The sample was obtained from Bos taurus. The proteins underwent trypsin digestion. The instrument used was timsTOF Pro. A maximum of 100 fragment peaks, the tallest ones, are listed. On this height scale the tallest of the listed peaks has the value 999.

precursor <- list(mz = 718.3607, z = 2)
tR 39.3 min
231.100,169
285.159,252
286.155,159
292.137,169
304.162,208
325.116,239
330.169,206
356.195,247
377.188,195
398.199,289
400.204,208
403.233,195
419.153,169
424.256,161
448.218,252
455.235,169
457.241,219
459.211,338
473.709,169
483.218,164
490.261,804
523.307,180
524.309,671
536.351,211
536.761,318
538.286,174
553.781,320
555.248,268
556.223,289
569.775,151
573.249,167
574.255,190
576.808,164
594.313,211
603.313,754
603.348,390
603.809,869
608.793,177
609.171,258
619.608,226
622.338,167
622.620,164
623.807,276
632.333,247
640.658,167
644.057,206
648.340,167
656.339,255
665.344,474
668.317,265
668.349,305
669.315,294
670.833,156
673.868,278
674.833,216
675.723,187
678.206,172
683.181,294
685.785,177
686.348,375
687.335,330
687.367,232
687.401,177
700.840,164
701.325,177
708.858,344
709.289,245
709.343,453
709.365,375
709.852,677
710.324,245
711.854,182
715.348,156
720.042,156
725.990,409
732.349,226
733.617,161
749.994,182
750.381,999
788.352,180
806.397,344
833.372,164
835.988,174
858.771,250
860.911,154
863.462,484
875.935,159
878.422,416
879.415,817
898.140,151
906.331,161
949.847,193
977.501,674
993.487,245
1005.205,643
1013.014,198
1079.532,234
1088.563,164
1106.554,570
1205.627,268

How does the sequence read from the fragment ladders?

At charge 2+, a precursor m/z of 718.3607 gives a neutral mass of 1434.707 Da.

y series (read from the C-terminus; start 19.018, water plus a proton):
y2 304.162: +285.144 = a gap, perhaps E + R, or V + W
y3 403.233: +99.071 = V
y4 490.261: +87.028 = S
y5 603.348: +113.087 = L/I
y6 750.381: +147.033 = M(+15.99)
y7 863.462: +113.081 = L/I
y8 977.501: +114.039 = N
y9 1106.554: +129.053 = E
y10 1205.627: +99.073 = V
The whole peptide (MH+) lies 230.09 above the last y ion, matching a gap, perhaps E + T

Stepping through the b ions from the N-terminus, beginning from a proton (1.007):
b2 231.100: +230.093 = a gap, perhaps E + T, or M + V
b3 330.169: +99.069 = V
b4 459.211: +129.042 = E
b5 573.249: +114.038 = N
b6 686.348: +113.099 = L/I
b7 833.372: +147.024 = M(+15.99)

So far the sequence reads <gap 230.093>VENLM(+15.99)LSV<gap 285.144>, with masses in place of the unread parts. L is written for L/I.

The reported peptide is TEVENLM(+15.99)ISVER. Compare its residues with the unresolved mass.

The gap of 230.093 is TE, calculated 230.090.
The gap of 285.144 is ER, calculated 285.144.
Peptide mass: 1434.702 Da (calculated).

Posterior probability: 99%
Ion assignments:
y2: 304.162
y3: 403.233
y4: 490.261
y5: 603.348
y6: 750.381
y7: 863.462
y8: 977.501
y9: 1106.554
y9^2: 553.781
y10: 1205.627
y10^2: 603.313
b2: 231.100
b3: 330.169
b4: 459.211
b5: 573.249
b6: 686.348
b7: 833.372
y2-H2O: 286.155
y10-H2O^2: 594.313
b5-H2O: 555.248
b5-NH3: 556.223
b6-H2O: 668.317
b6-NH3: 669.315
precursor-H2O^2: 709.343
precursor-NH3^2: 709.852